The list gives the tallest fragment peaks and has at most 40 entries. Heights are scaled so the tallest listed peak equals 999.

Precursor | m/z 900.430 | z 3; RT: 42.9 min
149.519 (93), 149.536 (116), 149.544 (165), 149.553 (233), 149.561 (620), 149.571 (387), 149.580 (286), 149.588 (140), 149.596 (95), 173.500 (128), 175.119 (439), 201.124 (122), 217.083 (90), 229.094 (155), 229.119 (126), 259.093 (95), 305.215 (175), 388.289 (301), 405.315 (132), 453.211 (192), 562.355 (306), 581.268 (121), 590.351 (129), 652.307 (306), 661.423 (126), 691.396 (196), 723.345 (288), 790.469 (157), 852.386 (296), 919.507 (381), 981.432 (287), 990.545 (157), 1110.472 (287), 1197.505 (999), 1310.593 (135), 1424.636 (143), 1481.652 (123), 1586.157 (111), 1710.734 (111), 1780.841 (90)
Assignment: VEK(+304.21)EEAGGGGGGGISEEEAAQYDR, 99%
PTMs: a TMTpro tag on K3
Molecular formula: C105[13C]7H176N30[15N]2O45
Backbone bonds with an ion: 17 of 23
Source protein: SUMO-activating enzyme subunit 1 (Sae1, Q9R1T2)
Position in protein: 2-25
Annotation:
ion	m/z
y1	175.119
a2	201.124
SE internal	217.083
GGGG internal	229.094
b2	229.119
EE internal	259.093
cleaved tag	305.215
y3	453.211
EK(+304.21) internal	562.355
y4	581.268
y5	652.307
b3	661.423
EK(+304.21)E internal	691.396
y6	723.345
b4	790.469
y7	852.386
b5	919.507
y8	981.432
b6	990.545
y9	1110.472
y10	1197.505
y11	1310.593
y13	1424.636
y14	1481.652

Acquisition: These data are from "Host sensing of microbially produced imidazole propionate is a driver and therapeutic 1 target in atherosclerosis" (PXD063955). Sampled organism(s): Mus musculus. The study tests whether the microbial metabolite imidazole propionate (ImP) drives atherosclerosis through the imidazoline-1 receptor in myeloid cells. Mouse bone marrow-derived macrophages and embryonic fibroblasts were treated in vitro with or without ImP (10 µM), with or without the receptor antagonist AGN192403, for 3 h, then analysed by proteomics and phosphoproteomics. Proteolytic enzyme: trypsin. Mass spectrometer Orbitrap Fusion, fragmentation HCD.